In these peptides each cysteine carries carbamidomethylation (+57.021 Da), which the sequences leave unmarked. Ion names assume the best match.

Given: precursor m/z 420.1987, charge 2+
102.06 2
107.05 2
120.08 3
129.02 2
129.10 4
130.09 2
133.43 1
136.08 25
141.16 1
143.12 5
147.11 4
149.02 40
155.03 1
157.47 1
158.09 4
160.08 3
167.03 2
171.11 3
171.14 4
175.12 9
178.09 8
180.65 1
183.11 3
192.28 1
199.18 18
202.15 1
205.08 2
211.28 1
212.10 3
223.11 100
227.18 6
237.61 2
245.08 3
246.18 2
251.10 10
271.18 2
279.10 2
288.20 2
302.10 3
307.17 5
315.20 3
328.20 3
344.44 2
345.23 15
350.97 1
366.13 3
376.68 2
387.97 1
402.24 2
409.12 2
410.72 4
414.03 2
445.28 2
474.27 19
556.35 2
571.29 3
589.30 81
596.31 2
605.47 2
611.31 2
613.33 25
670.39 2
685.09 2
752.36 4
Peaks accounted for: 175.12 = y(1); 288.20 = y(2); 345.23 = y(3); 474.27 = y(4); 589.30 = y(5); 752.36 = y(6); 376.68 = y(6)++; 251.10 = b(2); 366.13 = b(3); 158.09 = y(1)-NH3; 271.18 = y(2)-NH3; 328.20 = y(3)-NH3; 571.29 = y(5)-H2O; 223.11 = a(2); 143.12 = int(GI-CO); 171.11 = int(GI); 245.08 = int(DE); 279.10 = int(YD); 302.10 = int(DEG); 102.06 = Imm-E; 136.08 = Imm-Y
Peptide matches: {"SYDEGIR": "99%"}
PTMs: none
Theoretical neutral mass: 838.3821 Da
Share of listed intensity explained: 63%
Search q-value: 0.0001
Organism: Brugia malayi
Measured neutral mass: 838.383 Da

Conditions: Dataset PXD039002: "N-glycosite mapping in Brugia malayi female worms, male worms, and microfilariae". Sample origin: Brugia malayi. Sample conditions: material: whole worms; time: adult male; treatment: PNGase F deglycosylation in 18O water; extract: total tryptic peptides (no enrichment). Peptides were produced with trypsin as the protease. Instrument: Q Exactive.